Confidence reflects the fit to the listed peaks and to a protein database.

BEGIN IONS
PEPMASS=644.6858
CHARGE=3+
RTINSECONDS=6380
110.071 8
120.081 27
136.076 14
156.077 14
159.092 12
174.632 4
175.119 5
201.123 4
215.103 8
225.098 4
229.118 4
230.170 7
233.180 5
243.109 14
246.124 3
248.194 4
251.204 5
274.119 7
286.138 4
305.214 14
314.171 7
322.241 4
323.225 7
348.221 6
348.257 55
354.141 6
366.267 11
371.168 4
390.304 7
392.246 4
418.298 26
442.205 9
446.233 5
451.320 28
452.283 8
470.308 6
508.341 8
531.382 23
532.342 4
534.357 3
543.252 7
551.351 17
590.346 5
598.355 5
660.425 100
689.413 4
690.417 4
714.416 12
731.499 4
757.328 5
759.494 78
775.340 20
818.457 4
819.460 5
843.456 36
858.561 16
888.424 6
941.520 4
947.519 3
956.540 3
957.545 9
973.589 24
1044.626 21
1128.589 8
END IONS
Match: [+304.2071]-IIEVVDAIMTTAQSH, 99%
PTMs: a TMTpro tag on the N-terminus | Monoisotopic mass: 1931.0359 Da | Error: -0.1 ppm | Bond coverage: 13 of 14 | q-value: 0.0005 | Source protein: ATP-dependent 6-phosphofructokinase, platelet type (Pfkp, P47860) | Protein positions: 194-208 | Protein's organism: Rattus norvegicus | Precursor neutral mass: 1931.036 Da | Residues the ladder does not order: M9-T10
Fragment assignments: 110.071 (immonium H) | 156.077 (y1) | 201.123 (int EV-28) | 215.103 (int VD) | 225.098 (y2-18) | 229.118 (int EV) | 243.109 (y2) | 286.138 (int VDA) | 305.214 (tag ion) | 314.171 (int VVD) | 354.141 (y3-17) | 371.168 (y3) | 390.304 (a1) | 418.298 (b1) | 442.205 (y4) | 531.382 (b2) | 543.252 (y5) | 660.425 (b3) | 731.499 (a4) | 757.328 (y7-18) | 759.494 (b4) | 775.340 (y7) | 858.561 (b5) | 888.424 (y8) | 973.589 (b6) | 1044.626 (b7)

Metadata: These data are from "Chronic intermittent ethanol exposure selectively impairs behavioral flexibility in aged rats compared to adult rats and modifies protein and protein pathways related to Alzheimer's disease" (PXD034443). The analysed material came from Rattus norvegicus. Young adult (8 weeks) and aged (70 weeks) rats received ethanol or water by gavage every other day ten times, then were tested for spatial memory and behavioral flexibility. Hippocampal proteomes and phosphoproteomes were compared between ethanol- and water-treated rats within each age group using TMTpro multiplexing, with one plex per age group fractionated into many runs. Sample conditions: material: hippocampus; time: aged (70 weeks old at start); tmt mix: ethanol gavage and water gavage rats; fraction: 5. Cleavage enzyme: trypsin. Instrument for these spectra: Q Exactive HF.